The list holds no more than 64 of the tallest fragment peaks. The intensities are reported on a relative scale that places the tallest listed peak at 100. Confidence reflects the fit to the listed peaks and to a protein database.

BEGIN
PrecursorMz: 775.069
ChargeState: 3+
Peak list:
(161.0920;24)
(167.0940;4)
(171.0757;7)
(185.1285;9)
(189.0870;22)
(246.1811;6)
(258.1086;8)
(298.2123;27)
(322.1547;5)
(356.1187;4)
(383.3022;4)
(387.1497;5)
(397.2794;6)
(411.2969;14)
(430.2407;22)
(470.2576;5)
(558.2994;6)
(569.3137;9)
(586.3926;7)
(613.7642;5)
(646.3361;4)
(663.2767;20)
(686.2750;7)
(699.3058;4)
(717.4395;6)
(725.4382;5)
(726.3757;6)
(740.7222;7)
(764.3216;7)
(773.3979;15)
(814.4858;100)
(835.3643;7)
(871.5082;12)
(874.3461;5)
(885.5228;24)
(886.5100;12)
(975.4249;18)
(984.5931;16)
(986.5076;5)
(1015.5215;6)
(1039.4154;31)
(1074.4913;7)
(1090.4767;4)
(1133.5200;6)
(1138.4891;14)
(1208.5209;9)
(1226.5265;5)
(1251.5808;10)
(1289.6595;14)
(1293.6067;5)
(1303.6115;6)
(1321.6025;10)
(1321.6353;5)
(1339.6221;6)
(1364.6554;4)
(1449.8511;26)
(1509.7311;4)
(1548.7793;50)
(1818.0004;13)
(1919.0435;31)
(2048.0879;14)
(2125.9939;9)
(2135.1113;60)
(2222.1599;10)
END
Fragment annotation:
m/z 246.1811: y2 +VK
m/z 586.3926: y6
m/z 717.4395: y7 +M
m/z 814.4858: y8 +P
m/z 885.5228: y9 +A
m/z 984.5931: y10 +V
m/z 1449.8511: y15
m/z 725.4382: y15++
m/z 1818.0004: y18 +SSH[+57.0215]
m/z 1919.0435: y19 +T
m/z 2048.0879: y20 +E
m/z 2135.1113: y21 +S
m/z 2222.1599: y22 +S
m/z 189.0870: b2 +TS
m/z 874.3461: b8
m/z 1226.5265: b12
m/z 613.7642: b12++
m/z 1339.6221: b13 +I
m/z 1509.7311: b15 +VA
m/z 171.0757: b2-H2O
m/z 258.1086: b3-H2O
m/z 387.1497: b4-H2O
m/z 1208.5209: b12-H2O
m/z 1321.6025: b13-H2O
m/z 161.0920: a2
m/z 569.3137: int. PMAGLV
Putative peptide: TSSETSSH[+57.0215]PPGTIVAPMAGLVVK (0.70)
Precursor neutral mass: 2322.185 Da

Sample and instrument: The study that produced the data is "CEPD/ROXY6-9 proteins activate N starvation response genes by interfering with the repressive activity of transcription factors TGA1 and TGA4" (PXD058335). The biological source of the sample is Arabidopsis thaliana. Recorded for this sample: strain: Col-0; material: root; treatment: biotin 150 µM, 1 h; extract: streptavidin pull-down of biotinylated proteins. Proteins were subjected to digestion with trypsin. Instrument: Q Exactive HF. Multiply charged fragments may be listed at their singly charged m/z, since the data were charge-deconvoluted.